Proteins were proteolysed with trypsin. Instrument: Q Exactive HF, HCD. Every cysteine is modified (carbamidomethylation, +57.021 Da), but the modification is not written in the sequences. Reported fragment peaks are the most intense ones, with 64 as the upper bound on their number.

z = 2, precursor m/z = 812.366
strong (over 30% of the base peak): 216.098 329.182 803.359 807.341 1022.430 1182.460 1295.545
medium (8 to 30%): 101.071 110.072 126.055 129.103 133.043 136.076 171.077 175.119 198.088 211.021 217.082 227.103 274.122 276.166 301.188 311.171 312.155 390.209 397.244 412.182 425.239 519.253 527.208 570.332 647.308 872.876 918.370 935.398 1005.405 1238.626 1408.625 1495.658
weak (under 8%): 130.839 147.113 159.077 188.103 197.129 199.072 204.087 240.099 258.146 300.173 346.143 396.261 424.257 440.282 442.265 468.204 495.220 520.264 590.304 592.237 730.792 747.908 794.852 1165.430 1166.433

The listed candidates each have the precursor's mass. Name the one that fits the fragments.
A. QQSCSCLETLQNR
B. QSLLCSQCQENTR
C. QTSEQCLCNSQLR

B fits best. Count of matched b and y ions: 2 for A, 16 for B and 2 for C.

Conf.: almost certain
Annotation: y9 (1182.460) | y8 (1022.430) | p-H2O^2+ (803.359) | y10 (1295.545) | b3 (329.182) | b2 (216.098) | y6 (807.341) | b3-H2O (311.171) | y7 (935.398) | b2-H2O (198.088) | y11 (1408.625) | b4-NH3 (425.239) | y5 (647.308) | y3 (390.209) | y1 (175.119) | b3-NH3 (312.155) | a1 (101.071) | y4 (519.253) | Imm-C(cam) (133.043) | y8-NH3 (1005.405) | y7-NH3 (918.370) | internal LC (274.122) | y12 (1495.658) | a3 (301.188) | y2 (276.166) | y9-NH3 M+1 (1166.433) | y9-NH3 (1165.430) | b2-NH3 (199.072) | a2 (188.103) | y7^2+ (468.204) | b4-H2O (424.257) | b4 (442.265)